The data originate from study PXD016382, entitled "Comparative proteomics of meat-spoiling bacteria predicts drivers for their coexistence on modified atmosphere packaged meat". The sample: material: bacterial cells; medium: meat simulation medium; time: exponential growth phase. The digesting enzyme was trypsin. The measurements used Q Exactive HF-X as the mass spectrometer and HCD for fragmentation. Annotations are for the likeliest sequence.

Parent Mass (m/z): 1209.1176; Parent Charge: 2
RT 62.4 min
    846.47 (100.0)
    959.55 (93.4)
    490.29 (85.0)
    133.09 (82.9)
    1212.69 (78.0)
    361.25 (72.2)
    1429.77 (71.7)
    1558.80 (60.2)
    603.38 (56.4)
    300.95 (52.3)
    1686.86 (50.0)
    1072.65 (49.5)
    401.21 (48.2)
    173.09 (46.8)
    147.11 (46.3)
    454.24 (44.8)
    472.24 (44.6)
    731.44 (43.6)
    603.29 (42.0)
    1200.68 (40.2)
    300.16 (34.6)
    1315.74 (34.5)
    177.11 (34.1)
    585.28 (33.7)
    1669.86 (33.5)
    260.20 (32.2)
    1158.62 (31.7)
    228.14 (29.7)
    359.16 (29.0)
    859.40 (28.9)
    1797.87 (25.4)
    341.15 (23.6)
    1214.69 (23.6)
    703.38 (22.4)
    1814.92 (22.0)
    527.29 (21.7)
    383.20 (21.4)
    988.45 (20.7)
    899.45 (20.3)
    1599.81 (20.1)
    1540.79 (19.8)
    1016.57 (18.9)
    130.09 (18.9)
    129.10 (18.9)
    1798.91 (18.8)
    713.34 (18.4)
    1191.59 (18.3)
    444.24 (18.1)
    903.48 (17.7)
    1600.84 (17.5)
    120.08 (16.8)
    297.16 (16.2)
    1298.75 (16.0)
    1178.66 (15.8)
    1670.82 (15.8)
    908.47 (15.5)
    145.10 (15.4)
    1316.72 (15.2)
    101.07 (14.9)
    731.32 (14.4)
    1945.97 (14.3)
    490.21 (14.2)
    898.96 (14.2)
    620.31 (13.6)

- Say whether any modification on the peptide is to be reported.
  No, there is none to report.

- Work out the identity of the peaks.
  y1 +K at 147.11 | y2 +L at 260.20 | y3 +T at 361.25 | y4 +E at 490.29 | y5 +L at 603.38 | y6 +Q at 731.44 | y7 +D at 846.47 | y8 +L at 959.55 | y9 +L at 1072.65 | y10 +Q at 1200.68 | y11 +D at 1315.74 | y12 +N at 1429.77 | y13 +E at 1558.80 | y14 +Q at 1686.86 | y15 +Q at 1814.92 | y16 +M at 1945.97 | b2 +TA at 173.09 | b4 +LD at 401.21 | b5 +A at 472.24 | b6 +M at 603.29 | b8 +QQ at 859.40 | b9 +E at 988.45 | y1-18 at 129.10 | y1-17 at 130.09 | y13-18 at 1540.79 | y14-17 at 1669.86 | y15-18^2 at 898.96 | y15-17^2 at 899.45 | b4-18 at 383.20 | b5-18 at 454.24 | b6-18 at 585.28 | b7-18 at 713.34 | a2 at 145.10 | ALD internal at 300.16 | imm(Q) at 101.07

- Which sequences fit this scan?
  {"TALDAMQQENDQLLDQLETLK": "99%"}

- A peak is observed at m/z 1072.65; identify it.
  m/z 1072.65, ion y9, the last 9 residues (LLDQLETLK), charge 1+.

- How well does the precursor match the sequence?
  The theoretical value, m/z 1209.0969, yields a relative error of +17.2 ppm.